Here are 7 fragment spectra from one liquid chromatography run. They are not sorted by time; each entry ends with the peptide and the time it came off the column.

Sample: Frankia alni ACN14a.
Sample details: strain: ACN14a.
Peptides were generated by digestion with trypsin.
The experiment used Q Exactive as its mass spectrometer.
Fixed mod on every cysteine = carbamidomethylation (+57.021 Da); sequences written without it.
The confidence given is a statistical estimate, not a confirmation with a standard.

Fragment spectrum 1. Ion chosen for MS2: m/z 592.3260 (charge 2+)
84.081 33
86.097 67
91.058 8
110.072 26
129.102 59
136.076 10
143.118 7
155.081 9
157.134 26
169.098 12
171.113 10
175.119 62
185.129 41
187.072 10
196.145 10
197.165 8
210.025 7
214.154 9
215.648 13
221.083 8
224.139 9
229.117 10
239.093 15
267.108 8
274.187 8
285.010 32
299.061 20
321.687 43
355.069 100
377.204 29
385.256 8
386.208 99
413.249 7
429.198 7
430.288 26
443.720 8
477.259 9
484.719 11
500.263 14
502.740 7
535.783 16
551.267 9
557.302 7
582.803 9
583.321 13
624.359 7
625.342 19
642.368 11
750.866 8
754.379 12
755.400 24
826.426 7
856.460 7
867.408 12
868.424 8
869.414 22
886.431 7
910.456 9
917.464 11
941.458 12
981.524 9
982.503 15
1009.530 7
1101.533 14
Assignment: LAIDEPDRVR
ID confidence: 99%
Also possible: none
Peak labels:
* 386.208 = y6^2+
* 86.097 = imm L/I
* 175.119 = y1
* 321.687 = y5^2+
* 185.129 = b2
* 377.204 = y6-H2O^2+
* 157.134 = a2
* 430.288 = y3
* 869.414 = y7-NH3
* 625.342 = y5-NH3
* 535.783 = y9^2+
* 982.503 = y8-NH3
* 500.263 = y8^2+
* 583.321 = parent-H2O^2+
* 754.379 = y6-NH3
* 642.368 = y5
* 229.117 = internal-ID
* 910.456 = b8
* 443.720 = y7^2+
* 868.424 = y7-H2O
* 274.187 = y2
* 429.198 = internal-AIDE
* 1009.530 = b9
* 624.359 = y5-H2O
* 886.431 = y7
Elution time: 26.1 minutes

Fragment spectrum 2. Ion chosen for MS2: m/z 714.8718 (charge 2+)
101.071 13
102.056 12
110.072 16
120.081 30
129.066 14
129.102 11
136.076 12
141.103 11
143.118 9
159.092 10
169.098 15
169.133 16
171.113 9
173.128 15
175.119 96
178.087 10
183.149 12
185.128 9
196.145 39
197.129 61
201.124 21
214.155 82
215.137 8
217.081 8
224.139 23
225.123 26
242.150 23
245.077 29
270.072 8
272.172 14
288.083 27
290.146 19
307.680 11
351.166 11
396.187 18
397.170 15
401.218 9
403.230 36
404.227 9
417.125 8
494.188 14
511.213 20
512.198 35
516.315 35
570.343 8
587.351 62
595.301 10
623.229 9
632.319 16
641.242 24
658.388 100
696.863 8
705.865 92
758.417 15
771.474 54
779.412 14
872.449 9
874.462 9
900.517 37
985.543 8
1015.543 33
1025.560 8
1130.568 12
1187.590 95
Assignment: QLGDDELAAIIDR
ID confidence: 99%
Also possible: none
Peak labels:
* 658.388 = y6
* 175.119 = y1
* 1187.590 = y11
* 705.865 = parent-H2O^2+
* 214.155 = a2
* 587.351 = y5
* 771.474 = y7
* 900.517 = y8
* 403.230 = y3
* 516.315 = y4
* 512.198 = b5-NH3
* 1015.543 = y9
* 245.077 = internal-DE
* 288.083 = internal-GDD
* 225.123 = b2-NH3
* 641.242 = b6-NH3
* 242.150 = b2
* 224.139 = b2-H2O
* 511.213 = b5-H2O
* 290.146 = y2
* 396.187 = b4-H2O
* 397.170 = b4-NH3
* 101.071 = a1
* 1130.568 = y10
* 102.056 = imm E
* 185.128 = internal-LA
* 171.113 = internal-LG
* 143.118 = internal-LG-CO
* 417.125 = internal-GDDE
* 217.081 = internal-DE-CO
Elution time: 55.2 minutes

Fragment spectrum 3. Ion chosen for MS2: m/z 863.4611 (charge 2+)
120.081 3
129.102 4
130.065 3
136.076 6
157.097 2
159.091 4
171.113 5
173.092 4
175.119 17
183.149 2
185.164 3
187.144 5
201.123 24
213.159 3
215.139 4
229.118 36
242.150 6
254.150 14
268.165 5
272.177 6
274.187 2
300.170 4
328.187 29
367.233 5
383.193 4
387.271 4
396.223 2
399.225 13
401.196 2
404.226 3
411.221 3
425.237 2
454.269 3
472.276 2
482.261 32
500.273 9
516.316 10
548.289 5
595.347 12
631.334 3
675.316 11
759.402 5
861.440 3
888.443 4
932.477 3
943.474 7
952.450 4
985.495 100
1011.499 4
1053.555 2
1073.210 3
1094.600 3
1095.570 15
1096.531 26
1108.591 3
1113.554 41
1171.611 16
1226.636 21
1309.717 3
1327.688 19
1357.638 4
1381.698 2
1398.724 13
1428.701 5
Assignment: DIVATIQPEQDEIVR
ID confidence: 90%
Also possible: none
Peak labels:
* 985.495 = y8
* 1113.554 = y9
* 229.118 = b2
* 482.261 = b5-H2O
* 328.187 = b3
* 1096.531 = y9-NH3
* 201.123 = a2
* 1226.636 = y10
* 1327.688 = y11
* 175.119 = y1
* 1095.570 = b10
* 399.225 = b4
* 1398.724 = y12
* 595.347 = b6-H2O
* 516.316 = y4
* 500.273 = b5
* 242.150 = internal-IQ
* 759.402 = y6
* 187.144 = internal-TI-CO
* 171.113 = internal-VA
* 215.139 = internal-TI
* 387.271 = y3
* 888.443 = y7
* 173.092 = internal-AT
* 185.164 = internal-IV-CO
* 213.159 = internal-IV
* 1381.698 = y12-NH3
* 472.276 = a5
* 274.187 = y2
Probably mixed in: WLAADPAAATAVADASAR, 2+, precursor 864.44. Ions: b2 300.170, y4 404.226, y9 861.440, y10 932.477, y13 1171.611, y16 1428.701
Elution time: 50.1 minutes

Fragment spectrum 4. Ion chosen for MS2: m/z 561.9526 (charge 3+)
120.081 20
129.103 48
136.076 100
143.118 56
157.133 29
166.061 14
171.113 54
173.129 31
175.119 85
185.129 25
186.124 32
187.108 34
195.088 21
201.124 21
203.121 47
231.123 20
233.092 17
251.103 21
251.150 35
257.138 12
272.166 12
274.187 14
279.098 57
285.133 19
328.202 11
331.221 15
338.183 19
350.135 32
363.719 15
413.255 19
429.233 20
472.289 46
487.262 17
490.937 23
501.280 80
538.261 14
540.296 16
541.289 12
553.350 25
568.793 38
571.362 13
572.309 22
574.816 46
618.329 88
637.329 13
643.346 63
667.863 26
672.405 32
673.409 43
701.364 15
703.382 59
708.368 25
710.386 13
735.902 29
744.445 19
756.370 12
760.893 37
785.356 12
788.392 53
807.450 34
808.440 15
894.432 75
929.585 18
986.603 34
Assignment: YDAVVYTVGAQGERR
ID confidence: 99%
Also possible: none
Peak labels:
* 136.076 = imm Y
* 618.329 = y11^2+
* 175.119 = y1
* 703.382 = y13^2+
* 279.098 = b2
* 568.793 = y10^2+
* 760.893 = y14^2+
* 350.135 = b3
* 667.863 = y12^2+
* 251.103 = a2
* 487.262 = y9^2+
* 331.221 = y2
* 756.370 = y7-NH3
Elution time: 30.9 minutes

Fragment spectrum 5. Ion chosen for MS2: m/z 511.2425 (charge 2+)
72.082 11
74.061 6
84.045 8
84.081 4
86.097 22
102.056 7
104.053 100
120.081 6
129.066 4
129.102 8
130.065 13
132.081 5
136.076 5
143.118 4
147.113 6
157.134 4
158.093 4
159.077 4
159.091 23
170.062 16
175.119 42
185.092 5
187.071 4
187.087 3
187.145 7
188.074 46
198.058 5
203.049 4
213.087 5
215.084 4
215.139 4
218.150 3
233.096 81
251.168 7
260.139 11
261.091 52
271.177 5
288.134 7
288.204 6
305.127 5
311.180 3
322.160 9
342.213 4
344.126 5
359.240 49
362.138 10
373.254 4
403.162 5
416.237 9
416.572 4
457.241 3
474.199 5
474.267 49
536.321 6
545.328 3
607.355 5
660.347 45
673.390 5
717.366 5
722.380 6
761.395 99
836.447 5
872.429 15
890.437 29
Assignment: METWDAIR
ID confidence: 99%
Also possible: none
Peak labels:
* 104.053 = imm M
* 761.395 = y6
* 233.096 = a2
* 261.091 = b2
* 359.240 = y3
* 474.267 = y4
* 660.347 = y5
* 175.119 = y1
* 890.437 = y7
* 159.091 = imm W
* 86.097 = imm L/I
* 872.429 = y7-H2O
* 260.139 = internal-TW-CO
* 362.138 = b3
* 84.045 = imm E-H2O
* 102.056 = imm E
* 288.134 = internal-TW
* 74.061 = imm T
* 288.204 = y2
* 271.177 = y2-NH3
* 344.126 = b3-H2O
* 403.162 = internal-TWD
* 474.199 = internal-TWDA
* 158.093 = y1-NH3
* 159.077 = internal-DA-CO
* 187.071 = internal-DA
* 342.213 = y3-NH3
* 457.241 = y4-NH3
Elution time: 40.3 minutes

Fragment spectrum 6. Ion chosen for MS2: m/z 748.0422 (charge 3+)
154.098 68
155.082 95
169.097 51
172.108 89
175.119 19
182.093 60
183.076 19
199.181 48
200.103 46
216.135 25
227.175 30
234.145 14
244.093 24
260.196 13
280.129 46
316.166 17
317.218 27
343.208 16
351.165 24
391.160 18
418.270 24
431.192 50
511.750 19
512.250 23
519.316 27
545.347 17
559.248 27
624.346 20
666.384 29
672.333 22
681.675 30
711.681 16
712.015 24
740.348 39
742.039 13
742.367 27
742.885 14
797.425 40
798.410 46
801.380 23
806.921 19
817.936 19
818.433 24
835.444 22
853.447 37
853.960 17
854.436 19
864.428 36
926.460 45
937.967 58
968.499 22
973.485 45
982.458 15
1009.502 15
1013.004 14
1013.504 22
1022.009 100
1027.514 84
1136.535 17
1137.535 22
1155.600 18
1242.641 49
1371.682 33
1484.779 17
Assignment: QAPAFDQLESKTEMFTTGIK
ID confidence: 99%
Also possible: none
Peak labels:
* 1022.009 = y18^2+
* 172.108 = a2
* 1027.514 = y9
* 182.093 = b2-H2O
* 937.967 = y16^2+
* 169.097 = internal-AP
* 431.192 = internal-PAFD
* 1242.641 = y11
* 798.410 = y14-NH3^2+
* 280.129 = b3-NH3
* 200.103 = b2
* 926.460 = y8
* 973.485 = y17^2+
* 797.425 = y7
* 740.348 = b7-H2O
* 864.428 = y15^2+
* 1371.682 = y12
* 681.675 = y18^3+
* 666.384 = y6
* 559.248 = internal-PAFDQ
* 317.218 = y3
* 519.316 = y5
* 742.367 = parent-NH3^3+
* 216.135 = internal-SK
* 351.165 = b4-NH3
* 418.270 = y4
* 244.093 = internal-DQ
* 1013.504 = y18-NH3^2+
* 672.333 = internal-PAFDQL
* 183.076 = b2-NH3
* 806.921 = y14^2+
* 1155.600 = y10
* 391.160 = internal-FDQ
* 1484.779 = y13
* 316.166 = internal-PAF
* 982.458 = b9-H2O
* 1009.502 = y9-H2O
* 742.885 = y13^2+
* 1013.004 = y18-H2O^2+
* 742.039 = parent-H2O^3+
* 260.196 = y2
Elution time: 52.9 minutes

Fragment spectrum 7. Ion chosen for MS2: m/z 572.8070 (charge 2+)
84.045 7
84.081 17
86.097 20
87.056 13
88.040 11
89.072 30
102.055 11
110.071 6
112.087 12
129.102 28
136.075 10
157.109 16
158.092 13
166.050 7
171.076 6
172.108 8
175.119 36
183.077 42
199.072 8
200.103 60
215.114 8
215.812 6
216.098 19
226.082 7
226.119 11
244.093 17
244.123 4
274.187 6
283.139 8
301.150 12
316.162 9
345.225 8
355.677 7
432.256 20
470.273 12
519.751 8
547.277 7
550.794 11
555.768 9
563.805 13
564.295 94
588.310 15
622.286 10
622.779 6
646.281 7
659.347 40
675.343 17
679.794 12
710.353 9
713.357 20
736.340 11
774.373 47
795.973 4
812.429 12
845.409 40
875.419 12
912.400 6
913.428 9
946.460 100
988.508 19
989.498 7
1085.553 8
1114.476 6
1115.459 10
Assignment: RIAEGGEVTGR
ID confidence: 99%
Also possible: none
Peak labels:
* 564.295 = parent-NH3^2+
* 175.119 = y1
* 432.256 = y4
* 713.357 = b7
* 86.097 = imm L/I
* 988.508 = y10
* 675.343 = y7
* 244.093 = internal-EGG
* 157.109 = y1-H2O
* 158.092 = y1-NH3
* 563.805 = parent-H2O^2+
* 301.150 = y6-NH3^2+
* 812.429 = b8
* 875.419 = y9
* 112.087 = imm R-NH3
* 470.273 = b4
* 102.055 = imm E
* 316.162 = y3-NH3
* 215.114 = y2-NH3
* 226.082 = internal-EGG-H2O
* 84.045 = imm E-H2O
Elution time: 12.1 minutes